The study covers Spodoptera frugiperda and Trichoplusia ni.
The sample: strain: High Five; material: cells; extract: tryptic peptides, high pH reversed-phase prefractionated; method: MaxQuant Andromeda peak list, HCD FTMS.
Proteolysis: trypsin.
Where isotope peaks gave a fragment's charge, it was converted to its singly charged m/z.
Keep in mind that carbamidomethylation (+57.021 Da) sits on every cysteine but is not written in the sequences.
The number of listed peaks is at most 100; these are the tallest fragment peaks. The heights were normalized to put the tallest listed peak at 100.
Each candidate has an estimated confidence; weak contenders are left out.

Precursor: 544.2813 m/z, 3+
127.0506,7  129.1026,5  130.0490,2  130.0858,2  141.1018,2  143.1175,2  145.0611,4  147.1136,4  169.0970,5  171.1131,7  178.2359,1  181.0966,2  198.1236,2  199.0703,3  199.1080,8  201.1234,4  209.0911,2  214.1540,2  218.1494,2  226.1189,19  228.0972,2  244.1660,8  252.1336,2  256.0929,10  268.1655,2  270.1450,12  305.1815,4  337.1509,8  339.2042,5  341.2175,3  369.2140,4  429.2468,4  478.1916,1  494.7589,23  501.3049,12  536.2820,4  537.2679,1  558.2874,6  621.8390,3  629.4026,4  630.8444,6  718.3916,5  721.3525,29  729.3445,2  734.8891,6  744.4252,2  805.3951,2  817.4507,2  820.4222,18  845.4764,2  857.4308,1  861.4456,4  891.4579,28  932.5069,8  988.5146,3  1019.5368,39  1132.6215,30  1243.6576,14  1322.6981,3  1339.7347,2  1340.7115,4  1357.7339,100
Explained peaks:
b2-H2O: 127.0506
y1-H2O: 129.1026
y1-NH3: 130.0858
b2: 145.0611
y1: 147.1136
internal PQ-CO: 198.1236
y2-NH3: 201.1234
y2: 218.1494
internal PQ: 226.1189
b3-H2O: 256.0929
y3: 305.1815
internal PQI: 339.2042
y5: 501.3049
y12-H2O++: 621.8390
y6: 629.4026
y12++: 630.8444
y14-H2O++: 734.8891
y7: 744.4252
y8: 845.4764
y9: 932.5069
y10: 1019.5368
y11: 1132.6215
y12-NH3: 1243.6576
y13-H2O: 1339.7347
y13-NH3: 1340.7115
y13: 1357.7339
Candidate peptides:
1. GSEPQISSTDKPVSAK	high, 99%
Mods: none | Formula: C68H115N19O27 | Calculated monoisotopic mass: 1629.8210 Da | Mass error: +0.7 ppm | Matched intensity: 59% | Backbone bonds with an ion: 13 of 15 | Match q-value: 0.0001 | Protein match: Uncharacterized protein LOC113503390 (LOC113503390, A0A7E5WL96) | Species: Trichoplusia ni